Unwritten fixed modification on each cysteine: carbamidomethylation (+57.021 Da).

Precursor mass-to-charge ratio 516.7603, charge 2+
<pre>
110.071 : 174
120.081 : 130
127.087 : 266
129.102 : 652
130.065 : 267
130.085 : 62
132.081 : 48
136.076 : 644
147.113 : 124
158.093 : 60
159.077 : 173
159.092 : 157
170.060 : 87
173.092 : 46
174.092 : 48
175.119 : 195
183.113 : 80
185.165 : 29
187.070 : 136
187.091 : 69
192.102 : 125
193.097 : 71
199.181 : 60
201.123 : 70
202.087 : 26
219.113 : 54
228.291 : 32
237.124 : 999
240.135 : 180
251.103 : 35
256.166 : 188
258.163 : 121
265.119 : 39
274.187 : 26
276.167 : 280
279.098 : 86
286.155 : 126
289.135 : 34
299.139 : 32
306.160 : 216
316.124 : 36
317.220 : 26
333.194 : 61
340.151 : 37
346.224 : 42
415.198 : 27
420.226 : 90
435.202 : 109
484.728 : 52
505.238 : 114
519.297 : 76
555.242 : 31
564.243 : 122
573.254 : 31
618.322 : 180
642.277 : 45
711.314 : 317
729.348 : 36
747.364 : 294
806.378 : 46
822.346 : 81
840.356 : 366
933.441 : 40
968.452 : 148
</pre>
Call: VWELGGDTR [firm]
Chemical formula: C45H69N13O15; Precursor mass error: +2.4 ppm; Matched intensity: 19%; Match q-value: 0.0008; Stretches of unproven order: G5-D7
Annotated peaks: y1 = 175.119, y2 = 276.167, y5 = 505.238, y6 = 618.322, y7 = 747.364, y8 = 933.441, b2 = 286.155, b3 = 415.198, y1-NH3 = 158.093, y7-H2O = 729.348, a2 = 258.163, immonium W = 159.092
Probable co-eluting peptide: TYDAEKEFEEMR (3+, m/z 516.56): b2 = 265.119, y2 = 306.160, y3 = 435.202, y4 = 564.243, y5 = 711.314, y6 = 840.356, y7 = 968.452

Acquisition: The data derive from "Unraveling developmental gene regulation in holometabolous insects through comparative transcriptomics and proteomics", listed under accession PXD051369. In terms of species, the sample is from Bombyx mori. Recorded for this sample: material: whole animal; time: egg, freshly laid (white); stage: egg. Enzyme used for proteolysis: trypsin. Which instrument and fragmentation? Orbitrap Exploris 480 and HCD.